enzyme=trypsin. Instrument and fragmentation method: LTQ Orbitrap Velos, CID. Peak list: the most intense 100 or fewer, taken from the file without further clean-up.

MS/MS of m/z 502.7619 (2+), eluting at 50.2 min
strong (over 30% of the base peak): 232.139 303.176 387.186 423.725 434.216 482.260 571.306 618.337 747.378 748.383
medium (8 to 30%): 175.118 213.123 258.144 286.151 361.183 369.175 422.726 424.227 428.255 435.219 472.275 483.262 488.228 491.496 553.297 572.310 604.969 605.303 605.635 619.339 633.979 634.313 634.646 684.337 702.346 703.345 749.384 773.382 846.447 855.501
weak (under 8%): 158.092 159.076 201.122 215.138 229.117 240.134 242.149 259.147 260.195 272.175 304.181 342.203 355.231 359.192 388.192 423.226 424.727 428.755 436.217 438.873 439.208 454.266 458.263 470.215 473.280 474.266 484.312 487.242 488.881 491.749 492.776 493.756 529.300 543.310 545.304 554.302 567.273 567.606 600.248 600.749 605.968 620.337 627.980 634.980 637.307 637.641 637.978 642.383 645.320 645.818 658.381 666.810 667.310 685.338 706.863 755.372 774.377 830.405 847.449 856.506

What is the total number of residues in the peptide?
10 residues long.

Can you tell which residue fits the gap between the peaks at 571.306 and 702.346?
Subtraction gives 131.040, which matches the residue mass of methionine (M) (131.040).

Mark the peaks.
175.12 y1 +R, 232.14 y2 +G, 303.18 y3 +A, 434.22 y4 +M, 618.34 y6 +LA, 747.38 y7 +E, 846.45 y8 +V, 423.73 y8^2, 159.08 b2 +TG, 258.14 b3 +V, 387.19 b4 +E, 571.31 b6 +LA, 702.35 b7 +M, 773.38 b8 +A, 830.41 b9 +G, 158.09 y1-NH3, 286.15 y3-NH3, 488.23 y5-NH3, 240.13 b3-H2O, 369.18 b4-H2O, 482.26 b5-H2O, 553.30 b6-H2O, 684.34 b7-H2O, 755.37 b8-H2O, 359.19 a4, 543.31 a6, 493.76 prec-H2O^2, 201.12 internal VE-CO, 229.12 internal VE, 342.20 internal VEL, 259.15 b3 M+1, 304.18 y3 M+1, 388.19 b4 M+1, 424.23 y8^2 M+1, 424.73 y8^2 M+2, 435.22 y4 M+1, 483.26 b5-H2O M+1, 554.30 b6-H2O M+1, 572.31 b6 M+1, 619.34 y6 M+1, 620.34 y6 M+2, 685.34 b7-H2O M+1, 703.35 b7 M+1, 748.38 y7 M+1, 749.38 y7 M+2, 847.45 y8 M+1

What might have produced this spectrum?
TGVELAMAGR
Match confidence: almost certain

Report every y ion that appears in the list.
y1, y2, y3, y4, y6, y7 and y8.